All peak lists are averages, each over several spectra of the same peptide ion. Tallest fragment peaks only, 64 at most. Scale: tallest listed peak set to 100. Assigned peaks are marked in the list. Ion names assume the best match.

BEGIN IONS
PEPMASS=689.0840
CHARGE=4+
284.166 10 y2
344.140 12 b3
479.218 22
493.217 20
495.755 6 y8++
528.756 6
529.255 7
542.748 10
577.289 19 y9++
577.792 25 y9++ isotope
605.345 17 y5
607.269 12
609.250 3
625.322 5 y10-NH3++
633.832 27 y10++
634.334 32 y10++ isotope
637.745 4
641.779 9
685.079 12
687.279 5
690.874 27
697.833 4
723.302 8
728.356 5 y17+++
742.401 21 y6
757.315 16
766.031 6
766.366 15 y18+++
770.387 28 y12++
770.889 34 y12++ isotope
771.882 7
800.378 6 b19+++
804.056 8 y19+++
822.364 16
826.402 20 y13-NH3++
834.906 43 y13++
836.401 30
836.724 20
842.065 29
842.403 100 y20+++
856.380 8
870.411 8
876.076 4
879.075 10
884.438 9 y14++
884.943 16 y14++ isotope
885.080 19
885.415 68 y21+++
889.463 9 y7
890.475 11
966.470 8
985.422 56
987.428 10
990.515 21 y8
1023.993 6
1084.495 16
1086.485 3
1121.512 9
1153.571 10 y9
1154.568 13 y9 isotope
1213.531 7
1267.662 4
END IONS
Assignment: VEDINHN[Deamidated]YVEC[Carbamidomethyl]LLYTFHHLAHK, tentative or VEDIN[Deamidated]HNYVEC[Carbamidomethyl]LLYTFHHLAHK, tentative

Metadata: Biological source: Zea mays. Fragment ions were generated by CID.